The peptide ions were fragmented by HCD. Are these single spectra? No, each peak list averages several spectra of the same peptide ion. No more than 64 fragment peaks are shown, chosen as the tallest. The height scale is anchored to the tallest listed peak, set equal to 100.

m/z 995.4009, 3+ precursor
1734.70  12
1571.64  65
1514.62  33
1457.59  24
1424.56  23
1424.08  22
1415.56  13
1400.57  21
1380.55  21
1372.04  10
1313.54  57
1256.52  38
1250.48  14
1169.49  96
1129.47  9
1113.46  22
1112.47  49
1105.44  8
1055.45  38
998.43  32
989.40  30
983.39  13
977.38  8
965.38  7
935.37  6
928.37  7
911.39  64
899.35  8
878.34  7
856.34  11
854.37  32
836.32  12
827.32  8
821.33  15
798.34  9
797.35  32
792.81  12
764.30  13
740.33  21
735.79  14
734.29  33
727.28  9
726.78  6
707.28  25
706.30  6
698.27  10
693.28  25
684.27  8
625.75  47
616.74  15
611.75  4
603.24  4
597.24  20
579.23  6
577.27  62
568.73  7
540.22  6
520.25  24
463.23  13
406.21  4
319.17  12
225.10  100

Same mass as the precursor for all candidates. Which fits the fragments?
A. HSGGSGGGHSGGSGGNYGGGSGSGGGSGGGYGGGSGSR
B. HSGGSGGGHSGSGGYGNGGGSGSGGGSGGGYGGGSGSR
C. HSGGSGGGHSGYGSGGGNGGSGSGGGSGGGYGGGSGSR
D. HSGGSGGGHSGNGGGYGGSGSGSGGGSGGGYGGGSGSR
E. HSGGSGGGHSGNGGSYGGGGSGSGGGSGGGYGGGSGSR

Choice A, HSGGSGGGHSGGSGGNYGGGSGSGGGSGGGYGGGSGSR. Tally of matched b and y ions: 38 for A, 33 for B, 31 for C, 29 for D and 33 for E.

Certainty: very strong
Matched peaks:
225.10 b2
319.17 y3
406.21 y4
463.23 y5
520.25 y6
540.22 b7
568.73 b15²⁺
577.27 y7
579.23 b8-H2O
597.24 b8
616.74 b16-H2O²⁺
625.75 b16²⁺
698.27 b17-H2O²⁺
706.30 a9
707.28 b17²⁺
726.78 b18-H2O²⁺
727.28 b18-NH3²⁺
734.29 b9
735.79 b18²⁺
740.33 y8
764.30 b19²⁺
792.81 b20²⁺
797.35 y9
821.33 b10
827.32 b21-H2O²⁺
836.32 b21²⁺
854.37 y10
878.34 b11
899.35 b23-H2O²⁺
911.39 y11
935.37 b12
965.38 b25²⁺
989.40 precursor-H2O³⁺
998.43 y12
1055.45 y13
1112.47 y14
1113.46 y14 iso1
1169.49 y15
1250.48 b16
1256.52 y16
1313.54 y17
1372.04 y36-NH3²⁺
1380.55 y36²⁺
1400.57 y18
1415.56 y37-NH3²⁺
1424.08 y37²⁺
1424.56 y37²⁺ iso1
1457.59 y19
1514.62 y20
1571.64 y21
1734.70 y22